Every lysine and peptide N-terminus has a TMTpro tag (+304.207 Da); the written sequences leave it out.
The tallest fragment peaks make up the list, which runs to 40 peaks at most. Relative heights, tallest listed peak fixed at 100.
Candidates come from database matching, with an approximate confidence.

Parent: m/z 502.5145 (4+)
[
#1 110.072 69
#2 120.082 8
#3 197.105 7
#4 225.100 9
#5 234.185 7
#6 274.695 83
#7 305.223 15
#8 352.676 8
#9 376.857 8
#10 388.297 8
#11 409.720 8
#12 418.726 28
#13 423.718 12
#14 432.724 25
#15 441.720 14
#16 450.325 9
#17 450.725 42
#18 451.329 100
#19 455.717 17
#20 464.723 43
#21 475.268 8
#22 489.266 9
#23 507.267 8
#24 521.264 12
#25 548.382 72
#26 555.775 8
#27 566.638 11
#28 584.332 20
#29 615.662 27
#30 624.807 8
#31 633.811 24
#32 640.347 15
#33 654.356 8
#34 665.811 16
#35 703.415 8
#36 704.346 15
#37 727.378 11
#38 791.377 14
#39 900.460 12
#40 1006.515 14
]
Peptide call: M[Oxidation]HDSHLSSDEPK, probability 99%
Chemical formula: C72[13C]14H137N19[15N]4O29S
Theoretical neutral mass: 2006.0024 Da
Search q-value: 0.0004
Taxon: Mus musculus
Precursor neutral mass: 2006.029 Da
Order not shown by the fragments: M1-D3, S8-D9
Marked peaks:
110.072 immonium H
197.105 int. SH-CO
225.100 int. SH
274.695 y2++
352.676 b3++
376.857 b7+++
451.329 y1+
455.717 b5-H2O++
464.723 b5++
521.264 b6++
548.382 y2+
555.775 b7-H2O++
640.347 b3-CH4SO+
665.811 b9++
704.346 b3+
727.378 b4-CH4SO+
791.377 b4+

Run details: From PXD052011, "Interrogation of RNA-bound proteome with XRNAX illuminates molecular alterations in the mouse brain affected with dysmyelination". The sample under study is from Mus musculus. Enzyme used for proteolysis: trypsin. The instrument was Q Exactive HF-X, and the fragmentation method was HCD.